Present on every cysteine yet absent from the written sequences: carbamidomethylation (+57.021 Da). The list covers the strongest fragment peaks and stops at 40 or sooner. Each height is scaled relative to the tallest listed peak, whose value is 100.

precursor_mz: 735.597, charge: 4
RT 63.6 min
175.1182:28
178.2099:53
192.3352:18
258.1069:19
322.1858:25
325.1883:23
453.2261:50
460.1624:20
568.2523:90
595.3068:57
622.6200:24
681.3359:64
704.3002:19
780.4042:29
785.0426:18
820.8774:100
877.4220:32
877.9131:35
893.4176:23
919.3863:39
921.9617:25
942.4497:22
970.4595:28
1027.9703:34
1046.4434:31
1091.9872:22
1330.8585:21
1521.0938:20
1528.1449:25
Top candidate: DSQELALQDWLGTAGFDRPEDHWPR (prob. 90%)
Modifications: none
Backbone bonds with an ion: 7 of 24
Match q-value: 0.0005
Protein: KsdD-like steroid dehydrogenase MSMEG_5835 (MSMEG_5835, A0R4H4)
Residues: 66-90
Measured neutral mass: 2938.359 Da
Residues whose order the peaks leave open: D1-E4, L5-Q8, G12-D21, H22-P24
Fragment ions: y1 at 175.1182, b4 at 460.1624, y4 at 595.3068, y14++ at 820.8774, y15++ at 877.4220, y16++ at 970.4595, y17++ at 1027.9703

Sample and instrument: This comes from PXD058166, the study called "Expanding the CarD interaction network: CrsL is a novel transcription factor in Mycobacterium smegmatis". Species sampled: Mycolicibacterium smegmatis. Sample conditions: material: cells; genotype: CarD-FLAG; treatment: anhydrotetracycline induction; dose: 1 ng/mL anhydrotetracycline; time: stationary phase (24 h); medium: Middlebrook 7H9 with 0.2% glycerol and 0.05% Tween 80; extract: anti-FLAG immunoprecipitation eluate. The peptides result from digestion with trypsin. The instrument in this experiment was Orbitrap Fusion Lumos; ions were fragmented by HCD.